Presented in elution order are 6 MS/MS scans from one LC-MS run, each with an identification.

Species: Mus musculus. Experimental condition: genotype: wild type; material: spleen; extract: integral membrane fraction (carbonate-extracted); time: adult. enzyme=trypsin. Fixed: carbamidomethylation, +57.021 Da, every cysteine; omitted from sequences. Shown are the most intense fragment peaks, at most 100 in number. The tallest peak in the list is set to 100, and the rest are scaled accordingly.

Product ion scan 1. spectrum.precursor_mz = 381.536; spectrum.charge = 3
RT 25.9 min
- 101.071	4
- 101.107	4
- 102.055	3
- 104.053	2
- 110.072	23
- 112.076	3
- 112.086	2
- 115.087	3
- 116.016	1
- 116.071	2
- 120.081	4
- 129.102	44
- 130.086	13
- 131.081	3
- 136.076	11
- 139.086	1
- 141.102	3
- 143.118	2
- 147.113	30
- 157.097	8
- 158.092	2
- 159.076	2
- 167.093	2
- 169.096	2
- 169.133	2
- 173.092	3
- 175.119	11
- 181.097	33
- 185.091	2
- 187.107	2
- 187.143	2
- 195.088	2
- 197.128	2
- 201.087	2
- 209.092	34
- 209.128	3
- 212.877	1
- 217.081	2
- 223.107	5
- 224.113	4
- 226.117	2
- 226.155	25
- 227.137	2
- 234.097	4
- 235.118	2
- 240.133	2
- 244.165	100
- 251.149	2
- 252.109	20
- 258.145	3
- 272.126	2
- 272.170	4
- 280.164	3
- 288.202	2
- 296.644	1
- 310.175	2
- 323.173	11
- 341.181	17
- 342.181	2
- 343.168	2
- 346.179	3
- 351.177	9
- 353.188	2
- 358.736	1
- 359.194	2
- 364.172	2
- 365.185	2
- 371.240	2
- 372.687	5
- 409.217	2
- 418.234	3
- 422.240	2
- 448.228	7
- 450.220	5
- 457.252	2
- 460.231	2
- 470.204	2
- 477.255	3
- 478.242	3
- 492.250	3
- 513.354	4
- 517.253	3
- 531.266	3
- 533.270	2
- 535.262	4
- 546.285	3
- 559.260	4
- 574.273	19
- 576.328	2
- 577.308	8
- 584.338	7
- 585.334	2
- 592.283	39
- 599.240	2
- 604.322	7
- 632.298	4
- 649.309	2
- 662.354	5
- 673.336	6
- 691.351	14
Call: [Gln->pyro-Glu]-QPVGGHPKDPK
Conf.: 95%
Bond coverage: 6 of 10
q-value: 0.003
Order taken from the database: Q1-P2, V3-G4, G5-H6, P7-K8
Annotated peaks: 101.071 (imm Q), 101.107 (imm K), 110.072 (imm H), 129.102 (y1-H2O), 130.086 (y1-NH3), 147.113 (y1), 157.097 (internal-VG), 167.093 (internal-GH-CO), 169.133 (internal-PV-CO), 181.097 (a2), 195.088 (internal-GH), 197.128 (internal-PV), 209.092 (b2), 226.155 (y2-H2O), 227.137 (y2-NH3), 235.118 (internal-HP), 244.165 (y2), 252.109 (internal-GGH), 280.164 (a3), 341.181 (y3-H2O), 351.177 (internal-VGGH), 359.194 (y3), 365.185 (b4), 409.217 (y8-H2O^2), 448.228 (internal-PVGGH), 450.220 (b9^2), 478.242 (internal-HPKD), 531.266 (a6), 559.260 (b6), 584.338 (y5)

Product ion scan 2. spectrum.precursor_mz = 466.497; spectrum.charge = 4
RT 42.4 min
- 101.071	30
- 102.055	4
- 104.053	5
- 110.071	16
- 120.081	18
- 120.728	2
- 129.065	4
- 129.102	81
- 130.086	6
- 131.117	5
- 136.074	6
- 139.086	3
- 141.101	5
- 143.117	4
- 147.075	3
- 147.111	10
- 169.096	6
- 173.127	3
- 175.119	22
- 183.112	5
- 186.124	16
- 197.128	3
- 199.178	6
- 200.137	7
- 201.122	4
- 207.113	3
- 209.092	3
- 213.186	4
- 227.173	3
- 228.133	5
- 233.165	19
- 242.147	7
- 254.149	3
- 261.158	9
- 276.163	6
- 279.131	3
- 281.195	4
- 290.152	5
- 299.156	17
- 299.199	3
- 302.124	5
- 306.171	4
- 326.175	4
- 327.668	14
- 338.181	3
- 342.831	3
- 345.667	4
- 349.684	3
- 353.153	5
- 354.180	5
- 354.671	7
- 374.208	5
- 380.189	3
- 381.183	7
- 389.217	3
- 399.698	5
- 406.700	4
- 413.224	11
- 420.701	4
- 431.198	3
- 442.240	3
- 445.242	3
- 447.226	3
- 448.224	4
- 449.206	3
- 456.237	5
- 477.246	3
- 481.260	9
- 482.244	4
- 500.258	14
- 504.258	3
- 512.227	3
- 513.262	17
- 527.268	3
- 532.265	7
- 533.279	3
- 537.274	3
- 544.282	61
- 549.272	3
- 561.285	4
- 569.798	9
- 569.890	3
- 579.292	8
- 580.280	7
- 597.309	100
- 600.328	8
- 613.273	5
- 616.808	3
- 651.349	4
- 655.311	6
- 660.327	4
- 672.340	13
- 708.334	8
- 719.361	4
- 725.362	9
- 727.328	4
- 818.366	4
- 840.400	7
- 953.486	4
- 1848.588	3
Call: GKLTNHM[Oxidation]INLQPSHTR
Conf.: 99%
Bond coverage: 12 of 15
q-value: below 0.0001
Order taken from the database: G1-K2, T4-H6
Annotated peaks: 101.071 (imm Q), 104.053 (imm M), 110.071 (imm H), 141.101 (b3-H2O^2), 169.096 (b2-NH3), 175.119 (y1), 186.124 (b2), 207.113 (y3^2), 276.163 (y2), 281.195 (b3-H2O), 290.152 (y5-H2O^2), 299.156 (y5^2), 299.199 (b3), 326.175 (b6^2), 353.153 (internal-TNH), 354.180 (y6-H2O^2), 354.671 (y6-NH3^2), 399.698 (b7^2), 413.224 (y3), 447.226 (b8-H2O^2), 456.237 (b8^2), 482.244 (y4-H2O), 500.258 (y4), 504.258 (b9-H2O^2), 512.227 (internal-NHM[Oxidation]I), 513.262 (b9^2), 533.279 (y9^2), 561.285 (b10-NH3^2), 569.798 (b10^2), 579.292 (y5-H2O), 580.280 (y5-NH3), 597.309 (y5), 651.349 (b6), 708.334 (y6-NH3), 725.362 (y6)

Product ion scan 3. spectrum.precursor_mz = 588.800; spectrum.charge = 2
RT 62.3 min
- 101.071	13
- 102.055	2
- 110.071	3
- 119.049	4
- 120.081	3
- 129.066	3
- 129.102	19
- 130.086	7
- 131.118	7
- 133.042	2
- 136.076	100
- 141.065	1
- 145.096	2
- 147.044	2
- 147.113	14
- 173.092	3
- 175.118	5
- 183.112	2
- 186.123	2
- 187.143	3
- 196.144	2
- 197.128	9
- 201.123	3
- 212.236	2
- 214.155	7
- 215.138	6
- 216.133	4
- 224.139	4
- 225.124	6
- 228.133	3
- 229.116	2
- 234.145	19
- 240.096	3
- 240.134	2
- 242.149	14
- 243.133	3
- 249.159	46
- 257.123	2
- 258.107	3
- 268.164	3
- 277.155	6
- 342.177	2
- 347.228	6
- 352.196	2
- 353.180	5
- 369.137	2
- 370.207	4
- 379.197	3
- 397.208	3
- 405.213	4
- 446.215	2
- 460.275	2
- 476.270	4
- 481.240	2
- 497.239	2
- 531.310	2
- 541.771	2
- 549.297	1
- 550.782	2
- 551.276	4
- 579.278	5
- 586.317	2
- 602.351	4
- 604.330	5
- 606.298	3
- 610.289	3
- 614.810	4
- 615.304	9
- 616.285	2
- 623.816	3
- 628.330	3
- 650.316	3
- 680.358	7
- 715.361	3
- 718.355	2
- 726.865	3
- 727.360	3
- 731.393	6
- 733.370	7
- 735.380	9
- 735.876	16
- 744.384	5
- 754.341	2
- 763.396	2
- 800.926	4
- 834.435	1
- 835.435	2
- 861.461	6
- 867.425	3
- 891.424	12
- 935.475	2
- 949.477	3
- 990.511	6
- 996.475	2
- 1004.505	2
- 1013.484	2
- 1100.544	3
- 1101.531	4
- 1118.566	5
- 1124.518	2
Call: ATICEAAALEK
Conf.: 90%
Bond coverage: 7 of 10
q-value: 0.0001
Order taken from the database: A1-T2, A8-E10
Annotated peaks: 102.055 (imm E), 129.102 (y1-H2O), 130.086 (y1-NH3), 133.042 (imm C(cam)), 145.096 (a2), 147.113 (y1), 173.092 (b2), 268.164 (b3-H2O), 460.275 (y4), 531.310 (y5), 602.351 (y6), 731.393 (y7), 891.424 (y8), 1004.505 (y9)
Further peaks fit a co-eluting peptide: YLQLQQEKEQELSK/3 at m/z 588.64, with 234.145 (y2), 277.155 (b2), 347.228 (y3), 405.213 (b3), 476.270 (y4), 604.330 (y5), 733.370 (y6), 861.461 (y7), 990.511 (y8), 1118.566 (y9)

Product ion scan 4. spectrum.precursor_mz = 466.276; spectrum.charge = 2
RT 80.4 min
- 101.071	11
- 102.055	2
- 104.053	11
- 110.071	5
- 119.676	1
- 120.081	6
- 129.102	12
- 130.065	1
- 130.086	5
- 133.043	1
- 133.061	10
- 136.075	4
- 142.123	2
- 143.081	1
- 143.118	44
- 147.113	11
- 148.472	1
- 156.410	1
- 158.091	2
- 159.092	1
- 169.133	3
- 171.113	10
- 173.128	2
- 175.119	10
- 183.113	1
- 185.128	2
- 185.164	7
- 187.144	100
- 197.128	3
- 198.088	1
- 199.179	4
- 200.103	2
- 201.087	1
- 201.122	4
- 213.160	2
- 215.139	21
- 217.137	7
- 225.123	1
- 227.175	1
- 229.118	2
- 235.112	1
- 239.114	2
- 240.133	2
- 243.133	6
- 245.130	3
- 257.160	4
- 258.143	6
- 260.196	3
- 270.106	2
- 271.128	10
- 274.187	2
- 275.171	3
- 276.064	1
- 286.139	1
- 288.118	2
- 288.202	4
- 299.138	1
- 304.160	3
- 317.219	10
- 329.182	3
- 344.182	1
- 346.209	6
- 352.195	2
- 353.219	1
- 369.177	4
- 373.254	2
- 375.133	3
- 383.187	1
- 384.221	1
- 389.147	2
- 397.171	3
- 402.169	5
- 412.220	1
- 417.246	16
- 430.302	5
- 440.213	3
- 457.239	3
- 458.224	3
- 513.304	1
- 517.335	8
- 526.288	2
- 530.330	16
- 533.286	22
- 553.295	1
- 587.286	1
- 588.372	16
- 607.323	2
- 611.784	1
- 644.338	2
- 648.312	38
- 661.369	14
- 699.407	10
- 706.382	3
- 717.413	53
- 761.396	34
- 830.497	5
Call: TLEASLGLK
Conf.: 99%
Bond coverage: 8 of 8
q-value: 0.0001
Order taken from the database: none
Annotated peaks: 102.055 (imm E), 129.102 (y1-H2O), 130.086 (y1-NH3), 147.113 (y1), 187.144 (a2), 197.128 (b2-H2O), 215.139 (b2), 240.133 (internal-SLG-H2O), 258.143 (internal-SLG), 260.196 (y2), 270.106 (internal-EAS-H2O), 288.118 (internal-EAS), 317.219 (y3), 329.182 (internal-ASLG), 344.182 (b3), 430.302 (y4), 517.335 (y5), 588.372 (y6), 699.407 (y7-H2O), 717.413 (y7), 830.497 (y8)

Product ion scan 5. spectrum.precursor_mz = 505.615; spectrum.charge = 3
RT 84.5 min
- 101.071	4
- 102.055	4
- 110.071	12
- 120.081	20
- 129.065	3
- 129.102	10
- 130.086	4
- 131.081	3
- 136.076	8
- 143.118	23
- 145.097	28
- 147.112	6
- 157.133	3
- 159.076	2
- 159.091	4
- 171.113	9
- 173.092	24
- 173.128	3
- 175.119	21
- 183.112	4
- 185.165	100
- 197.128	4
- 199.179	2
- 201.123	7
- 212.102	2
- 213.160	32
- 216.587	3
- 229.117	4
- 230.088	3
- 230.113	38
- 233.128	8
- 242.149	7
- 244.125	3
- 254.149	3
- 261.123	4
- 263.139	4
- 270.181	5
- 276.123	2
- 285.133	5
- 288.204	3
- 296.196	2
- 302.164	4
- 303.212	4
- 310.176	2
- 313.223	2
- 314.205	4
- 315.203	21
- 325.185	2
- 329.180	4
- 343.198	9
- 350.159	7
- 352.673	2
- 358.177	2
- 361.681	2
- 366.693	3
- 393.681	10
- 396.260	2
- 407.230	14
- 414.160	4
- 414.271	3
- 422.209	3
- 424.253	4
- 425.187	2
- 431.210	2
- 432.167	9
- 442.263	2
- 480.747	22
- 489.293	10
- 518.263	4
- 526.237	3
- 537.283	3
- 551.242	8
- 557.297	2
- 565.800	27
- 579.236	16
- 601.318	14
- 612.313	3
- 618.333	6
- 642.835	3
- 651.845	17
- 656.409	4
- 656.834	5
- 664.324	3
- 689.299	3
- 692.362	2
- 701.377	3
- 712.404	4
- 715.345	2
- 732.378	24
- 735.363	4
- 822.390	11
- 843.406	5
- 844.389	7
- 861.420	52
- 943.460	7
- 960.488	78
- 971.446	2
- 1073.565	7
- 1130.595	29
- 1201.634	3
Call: LVTAGIVENEWKR
Conf.: 99%
Bond coverage: 12 of 12
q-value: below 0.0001
Order taken from the database: none
Annotated peaks: 101.071 (internal-AG-CO), 102.055 (imm E), 129.065 (internal-AG), 143.118 (internal-GI-CO), 145.097 (internal-TA-CO), 159.091 (imm W), 171.113 (internal-GI), 173.092 (internal-TA), 173.128 (internal-VT-CO), 175.119 (y1), 183.112 (internal-VT-H2O), 185.165 (a2), 201.123 (internal-VT), 212.102 (internal-TAG-H2O), 213.160 (b2), 229.117 (internal-VE), 230.113 (internal-TAG), 242.149 (internal-AGI), 270.181 (internal-GIV), 296.196 (b3-H2O), 303.212 (y2), 314.205 (b3), 329.180 (internal-VTAG), 343.198 (internal-TAGI), 358.177 (y5-NH3^2), 366.693 (y5^2), 414.271 (a5), 422.209 (y6-H2O^2), 424.253 (b5-H2O), 431.210 (y6^2), 442.263 (b5), 480.747 (y7^2), 489.293 (y3), 537.283 (y8^2), 565.800 (y9^2), 601.318 (y10^2), 618.333 (y4), 642.835 (y11-H2O^2), 651.845 (y11^2), 692.362 (y12-H2O^2), 701.377 (y12^2), 715.345 (y5-NH3), 732.378 (y5), 843.406 (y6-H2O), 844.389 (y6-NH3), 861.420 (y6), 943.460 (y7-NH3), 960.488 (y7), 1073.565 (y8), 1130.595 (y9), 1201.634 (y10)

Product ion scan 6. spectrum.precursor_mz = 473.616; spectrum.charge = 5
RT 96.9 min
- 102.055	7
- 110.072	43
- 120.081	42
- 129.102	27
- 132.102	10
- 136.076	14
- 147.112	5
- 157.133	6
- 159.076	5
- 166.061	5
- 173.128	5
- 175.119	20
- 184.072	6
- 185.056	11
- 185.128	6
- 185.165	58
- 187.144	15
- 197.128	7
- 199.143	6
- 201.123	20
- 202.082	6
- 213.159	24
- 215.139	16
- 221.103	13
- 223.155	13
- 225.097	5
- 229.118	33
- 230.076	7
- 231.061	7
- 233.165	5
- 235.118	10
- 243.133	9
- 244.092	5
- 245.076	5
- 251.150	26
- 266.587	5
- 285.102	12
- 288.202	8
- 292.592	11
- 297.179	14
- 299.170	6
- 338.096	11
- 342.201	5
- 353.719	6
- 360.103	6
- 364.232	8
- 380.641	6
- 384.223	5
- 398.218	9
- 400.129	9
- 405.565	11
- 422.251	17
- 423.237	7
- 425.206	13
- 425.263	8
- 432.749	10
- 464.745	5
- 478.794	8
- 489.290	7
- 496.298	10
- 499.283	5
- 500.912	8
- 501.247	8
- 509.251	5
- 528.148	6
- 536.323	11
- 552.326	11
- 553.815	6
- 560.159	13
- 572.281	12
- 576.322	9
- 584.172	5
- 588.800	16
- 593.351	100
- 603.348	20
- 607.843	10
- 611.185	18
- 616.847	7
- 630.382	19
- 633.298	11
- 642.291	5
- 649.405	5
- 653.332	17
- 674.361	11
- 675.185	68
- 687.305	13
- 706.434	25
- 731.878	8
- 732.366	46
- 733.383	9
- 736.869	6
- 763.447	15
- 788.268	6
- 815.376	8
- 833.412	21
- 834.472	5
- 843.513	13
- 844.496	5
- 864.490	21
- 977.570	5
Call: M[Oxidation]HDCDINDDEFLHLPAHLR
Conf.: 99%
Bond coverage: 17 of 18
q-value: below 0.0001
Order taken from the database: M1-H2
Annotated peaks: 102.055 (imm E), 110.072 (imm H), 120.081 (imm F), 175.119 (y1), 221.103 (b2-CH4SO), 285.102 (b2), 288.202 (y2), 297.179 (y5^2), 338.096 (b5^2), 353.719 (y6^2), 360.103 (internal-DDE), 364.232 (internal-LHL), 398.218 (internal-FLH), 400.129 (b3), 422.251 (y7^2), 425.263 (y3), 478.794 (y8^2), 496.298 (y4), 528.148 (internal-HDCD), 552.326 (y9^2), 560.159 (b4), 576.322 (y5-NH3), 593.351 (y5), 607.843 (y10-H2O^2), 611.185 (b5-CH4SO), 616.847 (y10^2), 674.361 (y11^2), 675.185 (b5), 706.434 (y6), 731.878 (y12^2), 788.268 (b6)
Further peaks fit a co-eluting peptide: LANLLFTR/2 at m/z 474.29, with 185.128 (b2), 299.170 (b3), 423.237 (y3), 649.405 (y5), 763.447 (y6)